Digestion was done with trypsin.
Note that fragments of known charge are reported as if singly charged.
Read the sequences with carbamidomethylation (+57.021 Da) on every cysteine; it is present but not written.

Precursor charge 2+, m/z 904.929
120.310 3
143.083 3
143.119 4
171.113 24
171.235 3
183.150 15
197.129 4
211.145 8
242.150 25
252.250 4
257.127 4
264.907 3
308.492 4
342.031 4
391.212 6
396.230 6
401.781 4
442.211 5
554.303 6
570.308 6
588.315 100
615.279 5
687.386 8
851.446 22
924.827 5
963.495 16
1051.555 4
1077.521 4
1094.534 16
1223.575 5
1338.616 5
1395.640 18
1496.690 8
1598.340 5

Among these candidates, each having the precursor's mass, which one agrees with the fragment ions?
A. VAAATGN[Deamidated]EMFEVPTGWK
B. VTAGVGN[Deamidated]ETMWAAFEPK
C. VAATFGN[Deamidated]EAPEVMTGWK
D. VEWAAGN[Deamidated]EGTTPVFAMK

Option A.

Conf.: 0.99
Annotation:
m/z 588.315: y5
m/z 687.386: y6 +V
m/z 963.495: y8 +FE
m/z 1094.534: y9 +M
m/z 1223.575: y10 +E
m/z 1338.616: y11 +N[Deamidated]
m/z 1395.640: y12 +G
m/z 1496.690: y13 +T
m/z 171.113: b2 +VA
m/z 242.150: b3 +A
m/z 570.308: y5-H2O
m/z 1077.521: y9-NH3
m/z 396.230: b5-H2O
m/z 143.119: a2
m/z 143.083: int AA
m/z 197.129: int VP
m/z 442.211: int PTGW